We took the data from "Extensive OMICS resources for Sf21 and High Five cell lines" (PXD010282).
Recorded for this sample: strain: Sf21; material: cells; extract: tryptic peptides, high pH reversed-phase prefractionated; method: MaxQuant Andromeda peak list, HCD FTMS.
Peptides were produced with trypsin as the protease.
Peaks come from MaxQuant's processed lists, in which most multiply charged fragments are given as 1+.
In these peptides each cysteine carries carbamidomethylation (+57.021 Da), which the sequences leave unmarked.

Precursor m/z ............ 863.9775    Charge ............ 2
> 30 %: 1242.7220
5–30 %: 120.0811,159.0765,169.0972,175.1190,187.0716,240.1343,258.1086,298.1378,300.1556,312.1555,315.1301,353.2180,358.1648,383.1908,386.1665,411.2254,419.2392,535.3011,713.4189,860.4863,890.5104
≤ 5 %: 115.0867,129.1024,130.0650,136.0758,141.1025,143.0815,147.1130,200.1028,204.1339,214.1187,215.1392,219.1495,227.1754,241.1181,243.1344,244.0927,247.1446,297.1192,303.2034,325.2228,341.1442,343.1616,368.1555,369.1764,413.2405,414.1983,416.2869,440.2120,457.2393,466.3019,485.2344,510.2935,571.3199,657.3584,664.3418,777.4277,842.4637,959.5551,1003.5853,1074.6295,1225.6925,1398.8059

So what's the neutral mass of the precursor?
1725.940 Da, which is the difference m/z − 1.00728 multiplied by 2.

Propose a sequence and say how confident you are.
DAAAGVPAAIILENFVR (secure)

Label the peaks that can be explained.
115.0867  int(AA-CO)
120.0811  imm(F)
141.1025  int(PA-CO)
143.0815  int(AA)
159.0765  a2+
169.0972  int(PA)
175.1190  y1+
187.0716  b2+
200.1028  int(AAG)
214.1187  int(AAA)
215.1392  int(LE-CO)
219.1495  int(FV-CO)
227.1754  int(II)
240.1343  int(PAA)
243.1344  int(LE)
244.0927  int(EN)
247.1446  int(FV)
258.1086  b3+
353.2180  int(PAAI)
368.1555  b5-H2O+
386.1665  b5+
457.2393  a6+
466.3019  int(PAAII)
485.2344  b6+
535.3011  y4+
664.3418  y5+
777.4277  y6+
890.5104  y7+
1003.5853  y8+
1074.6295  y9+
1225.6925  y11-NH3+
1242.7220  y11+
1398.8059  y13+

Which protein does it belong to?
DNA-directed RNA polymerase (LOC118272178, A0A9R0DMC5, Spodoptera frugiperda), residues 1143 to 1159; number of other genes with the same peptide: 2.